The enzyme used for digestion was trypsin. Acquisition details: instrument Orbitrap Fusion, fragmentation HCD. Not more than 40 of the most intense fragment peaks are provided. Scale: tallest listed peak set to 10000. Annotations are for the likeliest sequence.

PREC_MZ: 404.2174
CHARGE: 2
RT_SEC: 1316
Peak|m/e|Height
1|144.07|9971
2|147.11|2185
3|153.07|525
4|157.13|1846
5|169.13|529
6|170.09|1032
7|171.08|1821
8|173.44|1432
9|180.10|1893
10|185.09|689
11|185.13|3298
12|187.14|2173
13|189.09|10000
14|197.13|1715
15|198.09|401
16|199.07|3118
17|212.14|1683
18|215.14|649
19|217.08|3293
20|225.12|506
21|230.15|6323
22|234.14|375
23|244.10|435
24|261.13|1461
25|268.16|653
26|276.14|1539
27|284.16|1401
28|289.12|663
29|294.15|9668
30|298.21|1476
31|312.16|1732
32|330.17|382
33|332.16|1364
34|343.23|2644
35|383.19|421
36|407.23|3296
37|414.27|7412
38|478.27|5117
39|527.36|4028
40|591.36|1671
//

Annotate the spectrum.
147.11 y1 +K; 294.15 y2 +M(+15.99); 407.23 y3 +I; 478.27 y4 +A; 591.36 y5 +L; 217.08 b2 +DT; 330.17 b3 +L; 230.15 y2-64; 276.14 y2-18; 343.23 y3-64; 414.27 y4-64; 527.36 y5-64; 199.07 b2-18; 312.16 b3-18; 383.19 b4-18; 189.09 a2; 157.13 int(LA-28); 185.13 int(LA); 187.14 int(TL-28); 197.13 int(TL-18); 215.14 int(TL); 261.13 int(IM(+15.99)); 298.21 int(LAI); 332.16 int(AIM(+15.99))

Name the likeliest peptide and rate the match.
{"DTLAIM(+15.99)K": 0.99}